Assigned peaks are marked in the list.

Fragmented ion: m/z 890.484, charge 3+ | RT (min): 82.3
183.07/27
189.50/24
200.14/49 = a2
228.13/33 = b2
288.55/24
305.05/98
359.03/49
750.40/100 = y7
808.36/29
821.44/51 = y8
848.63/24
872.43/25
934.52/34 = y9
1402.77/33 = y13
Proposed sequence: NIAGVETSPVDALNLLQLAPGGH[Carbamidomethyl]LGR (very low, 35%); none of these (moderate, 65%)

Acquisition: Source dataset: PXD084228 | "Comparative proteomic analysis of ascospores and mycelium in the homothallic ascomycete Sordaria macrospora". The origin of the sample is Sordaria macrospora. Conditions of this sample: genotype: wild type; medium: SWG medium. The enzyme used for digestion was trypsin. Setup: Q Exactive HF, HCD.